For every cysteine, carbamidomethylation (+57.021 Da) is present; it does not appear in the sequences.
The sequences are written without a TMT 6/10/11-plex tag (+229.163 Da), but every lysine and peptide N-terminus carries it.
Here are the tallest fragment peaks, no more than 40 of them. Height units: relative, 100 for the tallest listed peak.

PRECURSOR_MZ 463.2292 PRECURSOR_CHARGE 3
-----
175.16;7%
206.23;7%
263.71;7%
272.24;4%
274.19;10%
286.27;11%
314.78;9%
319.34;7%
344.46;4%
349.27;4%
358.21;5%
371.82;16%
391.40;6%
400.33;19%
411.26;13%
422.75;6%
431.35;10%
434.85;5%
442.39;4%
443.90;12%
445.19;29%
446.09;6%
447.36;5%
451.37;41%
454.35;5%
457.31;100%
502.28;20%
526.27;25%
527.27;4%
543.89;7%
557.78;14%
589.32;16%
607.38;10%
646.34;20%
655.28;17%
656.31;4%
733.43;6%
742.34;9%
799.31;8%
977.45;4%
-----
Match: SGAGSGSEDHVR (0.99)
Modifications: only the fixed ones
Theoretical neutral mass: 1386.6691 Da
Explained intensity: 78%
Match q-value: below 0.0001
Source protein: Cytochrome P450 20A1 (Cyp20a1, Q6P7D4)
Protein's organism: Rattus norvegicus
Precursor neutral mass: 1386.666 Da
Order not shown by the fragments: S1-A3
Fragment assignments:
y1+	175.16
y2+	274.19
y3+	411.26
y3++	206.23
y4+	526.27
y4++	263.71
y5+	655.28
y6+	742.34
y6++	371.82
y7+	799.31
y7++	400.33
y8++	443.90
b3+	445.19
b4+	502.28
b5+	589.32
b6+	646.34
b7+	733.43
b9+	977.45
b10++	557.78
b11++	607.38
y8-H2O++	434.85
b6-H2O++	314.78
b8-H2O++	422.75
precursor-H2O+++	457.31
b3+ M+1	446.09
y5+ M+1	656.31

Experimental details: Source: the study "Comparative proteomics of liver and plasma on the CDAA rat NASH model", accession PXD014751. Organism of origin: Rattus norvegicus. Experimental condition: strain: Han Wistar (RjHan:WI); time: 12 weeks on diet; diet: CDAA and CSAA animals mixed in one TMT plex. Proteins were digested with trypsin. Measured on Orbitrap Fusion Lumos (CID). Fragment m/z values are accurate only to about 0.5.